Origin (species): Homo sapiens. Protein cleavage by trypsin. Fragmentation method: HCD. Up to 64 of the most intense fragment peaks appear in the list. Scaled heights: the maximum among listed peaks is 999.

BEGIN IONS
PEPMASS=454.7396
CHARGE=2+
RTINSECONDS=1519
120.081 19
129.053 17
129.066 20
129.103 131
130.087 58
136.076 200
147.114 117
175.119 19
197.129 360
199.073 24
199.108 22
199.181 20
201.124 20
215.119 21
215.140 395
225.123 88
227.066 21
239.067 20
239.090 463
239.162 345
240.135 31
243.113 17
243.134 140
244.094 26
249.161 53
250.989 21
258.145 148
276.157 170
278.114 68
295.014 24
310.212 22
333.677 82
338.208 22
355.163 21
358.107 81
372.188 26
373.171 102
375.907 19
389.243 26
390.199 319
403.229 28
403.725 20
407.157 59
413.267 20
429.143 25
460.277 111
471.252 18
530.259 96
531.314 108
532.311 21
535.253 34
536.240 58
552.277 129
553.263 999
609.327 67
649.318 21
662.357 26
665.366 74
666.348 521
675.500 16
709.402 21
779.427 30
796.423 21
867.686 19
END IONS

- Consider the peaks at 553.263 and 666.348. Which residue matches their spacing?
  That is a gap of 113.085, so it matches leucine or isoleucine (L/I) (residue mass 113.084).

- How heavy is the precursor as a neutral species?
  That works out to 907.465 Da: (m/z − 1.00728) × 2.

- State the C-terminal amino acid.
  Lysine, i.e. K.

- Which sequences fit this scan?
  ELIYNQ[Deamidated]K
Estimated probability: 0.99

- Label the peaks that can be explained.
  553.26 (y_4+), 666.35 (y_5+), 215.14 (a_2+), 390.20 (y_3+), 136.08 (imm(Y)), 276.16 (y_2+), 258.15 (y_2-H2O+), 243.13 (b_2+), 129.10 (y_1-H2O+), 147.11 (y_1+), 373.17 (y_3-NH3+), 225.12 (b_2-H2O+), 333.68 (y_5++), 278.11 (int(YN)), 407.16 (int(YNQ[Deamidated])), 536.24 (y_4-NH3+), 130.09 (y_1-NH3+), 535.25 (y_4-H2O+), 779.43 (y_6+), 244.09 (int(NQ[Deamidated])), 372.19 (y_3-H2O+), 338.21 (b_3-H2O+), 649.32 (y_5-NH3+)

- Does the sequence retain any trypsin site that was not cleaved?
  Missed sites: 0.

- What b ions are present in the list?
  b2.

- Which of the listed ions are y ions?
  y1, y2, y3, y4, y5 and y6.

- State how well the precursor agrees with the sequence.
  Calculation gives m/z 454.7398, hence an error of -0.5 ppm.